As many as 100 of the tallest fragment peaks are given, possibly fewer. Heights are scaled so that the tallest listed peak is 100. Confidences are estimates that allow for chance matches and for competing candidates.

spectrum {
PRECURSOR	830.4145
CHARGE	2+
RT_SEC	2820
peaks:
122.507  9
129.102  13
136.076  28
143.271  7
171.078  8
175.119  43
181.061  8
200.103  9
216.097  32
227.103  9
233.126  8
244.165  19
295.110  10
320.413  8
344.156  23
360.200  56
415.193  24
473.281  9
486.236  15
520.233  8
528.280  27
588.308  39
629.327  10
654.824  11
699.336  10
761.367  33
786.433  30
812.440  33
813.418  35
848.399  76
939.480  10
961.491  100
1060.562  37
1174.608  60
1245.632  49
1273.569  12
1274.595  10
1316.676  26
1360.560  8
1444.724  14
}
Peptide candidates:
- SQQAANVLSGAC[+57.0215]GLQR | 0.99
Modifications: carbamidomethylation on C12; Calculated monoisotopic mass: 1658.8159 Da; Mass error: -0.8 ppm; Explained intensity: 61%; Bond coverage: 10 of 15; Source protein: Acyl-coenzyme A synthetase ACSM2A, mitochondrial (ACSM2A, Q08AH3); Location: 90-105; Measured neutral mass: 1658.814 Da
Peaks accounted for: y1 (175.119), y4 (473.281), y7 (761.367), y8 (848.399), y9 (961.491), y10 (1060.562), y11 (1174.608), y12 (1245.632), y13 (1316.676), y14 (1444.724), b2 (216.097), b3 (344.156), b4 (415.193), b5 (486.236), b7 (699.336), b8 (812.440), internal-QA (200.103)

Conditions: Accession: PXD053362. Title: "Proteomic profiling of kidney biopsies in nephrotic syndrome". Taxonomy: Homo sapiens. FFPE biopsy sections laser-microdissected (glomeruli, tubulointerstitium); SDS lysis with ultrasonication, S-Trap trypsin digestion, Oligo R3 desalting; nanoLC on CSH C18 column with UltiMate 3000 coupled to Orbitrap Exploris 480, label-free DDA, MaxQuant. Protein cleavage by trypsin. Run on Orbitrap Exploris 480, fragmented with HCD.